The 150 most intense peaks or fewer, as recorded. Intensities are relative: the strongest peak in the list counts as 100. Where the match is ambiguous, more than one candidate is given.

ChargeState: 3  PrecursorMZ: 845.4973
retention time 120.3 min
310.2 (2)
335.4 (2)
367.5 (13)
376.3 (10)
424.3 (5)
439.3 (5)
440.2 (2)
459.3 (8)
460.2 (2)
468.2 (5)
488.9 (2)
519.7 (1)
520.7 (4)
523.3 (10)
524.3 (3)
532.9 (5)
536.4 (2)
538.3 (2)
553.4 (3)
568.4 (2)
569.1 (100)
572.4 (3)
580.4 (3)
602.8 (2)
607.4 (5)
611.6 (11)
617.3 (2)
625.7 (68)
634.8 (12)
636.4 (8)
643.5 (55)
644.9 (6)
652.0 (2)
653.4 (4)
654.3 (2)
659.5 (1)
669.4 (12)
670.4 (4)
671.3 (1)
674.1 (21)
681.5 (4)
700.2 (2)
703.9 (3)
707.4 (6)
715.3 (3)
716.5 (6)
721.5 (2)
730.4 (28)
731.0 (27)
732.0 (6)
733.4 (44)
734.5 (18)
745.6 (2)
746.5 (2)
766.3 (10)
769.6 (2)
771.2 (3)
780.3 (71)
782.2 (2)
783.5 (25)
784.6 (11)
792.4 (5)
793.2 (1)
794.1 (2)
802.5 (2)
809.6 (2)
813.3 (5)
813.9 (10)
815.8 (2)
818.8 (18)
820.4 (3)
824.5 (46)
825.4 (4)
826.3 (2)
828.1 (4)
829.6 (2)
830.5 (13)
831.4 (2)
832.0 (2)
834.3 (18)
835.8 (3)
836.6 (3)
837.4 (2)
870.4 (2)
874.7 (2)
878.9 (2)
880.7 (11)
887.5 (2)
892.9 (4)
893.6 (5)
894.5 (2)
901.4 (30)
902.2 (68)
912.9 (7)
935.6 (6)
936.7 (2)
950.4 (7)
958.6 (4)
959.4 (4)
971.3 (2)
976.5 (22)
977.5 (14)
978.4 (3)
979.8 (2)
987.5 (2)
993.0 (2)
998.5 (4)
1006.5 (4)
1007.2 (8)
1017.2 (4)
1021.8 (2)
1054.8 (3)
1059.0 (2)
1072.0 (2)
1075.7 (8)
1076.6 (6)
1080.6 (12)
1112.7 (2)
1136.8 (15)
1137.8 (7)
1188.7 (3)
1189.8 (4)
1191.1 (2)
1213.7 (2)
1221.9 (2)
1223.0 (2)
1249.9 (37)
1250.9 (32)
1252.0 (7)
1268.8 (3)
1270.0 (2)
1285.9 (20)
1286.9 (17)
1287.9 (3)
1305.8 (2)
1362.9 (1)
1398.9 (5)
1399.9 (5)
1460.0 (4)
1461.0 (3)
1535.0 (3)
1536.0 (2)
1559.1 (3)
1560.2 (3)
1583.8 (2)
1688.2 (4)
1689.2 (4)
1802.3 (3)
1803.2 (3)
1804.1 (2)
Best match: [TMT6plex]-VRPVPVSGDIPLVENPLM[Oxidation]K[TMT6plex]
Probability: 0.99
Not ruled out: nothing close
Chemical formula: C109[13C]8H198N26[15N]2O31S; Theoretical neutral mass: 2533.4708 Da; Precursor mass error: -0.3 ppm; Bonds covered: 10 of 18; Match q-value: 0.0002; Protein: GntP family permease (PAPYR_10016, A0ABQ8U6Y8); Species: Paratrimastix pyriformis; Residues whose order the peaks leave open: V1-V4, P5-D9, P16-L17
Assignments: y4++ 367.5; y1 376.3; y2 523.3; y2 M+1 524.3; b9++ 569.1; b10++ 625.7; y9-H2O++ or y9-NH3++ 634.8; y9++ 643.5; b11++ 674.1; b4 681.5; y10++ 700.2; b12++ or y18-H2O+++ 730.4; y4 733.4; y4 M+1 734.5; b13++ 780.3; y5-NH3 830.5; y5-NH3 M+1 831.4; b15++ 901.4; y6 976.5; y7 1075.7; y7 M+1 1076.6; b18++ 1080.6; b9 1136.8; b9 M+1 1137.8; y8 1188.7; b10 1249.9; b10 M+1 1250.9; y9 1285.9; y9 M+1 1286.9; y10 1398.9; y10 M+1 1399.9; b12 1460.0; b12 M+1 1461.0; b13 1559.1; b13 M+1 1560.2; b14 1688.2; b14 M+1 1689.2; b15 1802.3; b15 M+1 1803.2

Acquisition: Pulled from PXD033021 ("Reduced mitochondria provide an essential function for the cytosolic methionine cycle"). Biological source: Paratrimastix pyriformis. The sample: material: cells; tmt channels: differential centrifugation subcellular fractions (LOPIT). Cleaved with trypsin. The spectra come from Orbitrap Fusion, and fragmentation was by CID. Expect fragment mass errors of up to 0.5 m/z.